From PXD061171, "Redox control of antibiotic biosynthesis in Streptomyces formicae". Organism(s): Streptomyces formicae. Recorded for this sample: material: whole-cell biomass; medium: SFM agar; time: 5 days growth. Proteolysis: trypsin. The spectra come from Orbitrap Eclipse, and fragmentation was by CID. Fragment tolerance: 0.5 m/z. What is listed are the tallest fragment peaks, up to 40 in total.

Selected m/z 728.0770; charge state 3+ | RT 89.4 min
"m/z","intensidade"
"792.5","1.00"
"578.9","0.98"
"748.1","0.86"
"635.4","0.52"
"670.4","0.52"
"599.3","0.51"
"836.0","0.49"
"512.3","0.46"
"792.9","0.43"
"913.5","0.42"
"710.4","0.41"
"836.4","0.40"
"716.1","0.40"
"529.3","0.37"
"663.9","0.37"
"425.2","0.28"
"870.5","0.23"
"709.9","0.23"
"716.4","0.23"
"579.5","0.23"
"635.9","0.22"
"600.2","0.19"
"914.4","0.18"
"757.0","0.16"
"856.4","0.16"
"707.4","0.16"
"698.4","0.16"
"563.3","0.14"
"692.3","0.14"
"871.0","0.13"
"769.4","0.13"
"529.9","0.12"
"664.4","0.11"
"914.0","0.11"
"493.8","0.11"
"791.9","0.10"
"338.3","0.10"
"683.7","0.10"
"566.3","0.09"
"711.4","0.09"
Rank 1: [TMTpro]-QVGGAIGVAVLGSVASSSYR
Certainty: 90%
Competing matches: -
Formula: C89[13C]7H161N25[15N]2O30
Calculated monoisotopic mass: 2181.2078 Da
Cleavages seen: 10 of 19
Taxon: Streptomyces formicae
Measured neutral mass: 2181.209 Da
Explained peaks: [(792.5, "b15(2+)"), (578.9, "b10(2+)"), (748.1, "b14-H2O(2+)"), (635.4, "b11(2+)"), (670.4, "y6"), (599.3, "y5"), (836.0, "b16(2+)"), (512.3, "y4"), (913.5, "y9"), (663.9, "b12(2+)"), (425.2, "y3"), (870.5, "b7-NH3 or b17-H2O(2+)"), (600.2, "y5 iso1"), (757.0, "b14(2+)"), (856.4, "y8"), (707.4, "b13(2+)"), (563.3, "y11(2+)"), (769.4, "y7"), (338.3, "y2")]